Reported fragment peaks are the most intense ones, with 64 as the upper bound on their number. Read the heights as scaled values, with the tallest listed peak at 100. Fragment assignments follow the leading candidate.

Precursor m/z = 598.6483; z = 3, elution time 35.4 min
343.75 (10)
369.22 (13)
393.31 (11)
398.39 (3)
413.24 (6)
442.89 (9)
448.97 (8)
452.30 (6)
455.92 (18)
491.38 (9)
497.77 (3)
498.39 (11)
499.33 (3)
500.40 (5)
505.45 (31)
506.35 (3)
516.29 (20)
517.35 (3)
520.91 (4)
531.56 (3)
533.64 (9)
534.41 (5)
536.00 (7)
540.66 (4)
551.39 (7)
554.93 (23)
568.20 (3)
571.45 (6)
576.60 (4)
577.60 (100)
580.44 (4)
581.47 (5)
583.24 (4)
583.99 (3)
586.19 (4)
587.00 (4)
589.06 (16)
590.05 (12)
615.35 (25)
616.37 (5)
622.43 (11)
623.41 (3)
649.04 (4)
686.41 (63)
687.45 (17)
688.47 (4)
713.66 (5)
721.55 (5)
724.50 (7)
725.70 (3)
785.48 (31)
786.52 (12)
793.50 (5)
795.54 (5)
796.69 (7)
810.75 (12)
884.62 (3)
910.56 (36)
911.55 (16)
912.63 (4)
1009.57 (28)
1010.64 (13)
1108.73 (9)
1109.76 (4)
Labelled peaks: 369.22 is y3 +GHR, 516.29 is y4 +M[Oxidation], 615.35 is y5 +V, 686.41 is y6 +A, 343.75 is y6++, 785.48 is y7 +V, 393.31 is y7++, 884.62 is y8 +V, 442.89 is y8++, 500.40 is y9++ +D, 536.00 is y10++ +A, 649.04 is y12++ +PE, 498.39 is b4, 724.50 is b6 +PE, 795.54 is b7 +A, 910.56 is b8 +D, 455.92 is b8++, 1009.57 is b9 +V, 505.45 is b9++, 1108.73 is b10 +V, 554.93 is b10++, 810.75 is b15++, 491.38 is y9-H2O++, 517.35 is y4 isotope, 616.37 is y5 isotope, 687.45 is y6 isotope, 725.70 is b6 isotope, 786.52 is y7 isotope, 911.55 is b8 isotope, 1010.64 is b9 isotope, 1109.76 is b10 isotope
Candidates, best first:
* LRDIPEADVVAVM[Oxidation]GHR	99%
PTMs: oxidation on M13 | Monoisotopic mass: 1792.9254 Da | Matched intensity: 63% | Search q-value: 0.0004 | Neutral mass: 1792.923 Da | Order taken from the database: L1-I4, P5-E6, G14-H15

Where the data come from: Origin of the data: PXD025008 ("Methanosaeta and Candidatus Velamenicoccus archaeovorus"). Conditions of this sample: run type: fraction series; organism: Methanosaeta and Candidatus Velamenicoccus archaeovorus (enrichment culture); material: cells; medium: methanogenic medium with limonene as carbon source; fraction: gel slice 10. Digested with trypsin. Spectra were acquired by CID fragmentation; the instrument was LTQ Orbitrap Velos. Low-resolution MS/MS; allow 0.5 m/z on fragment masses.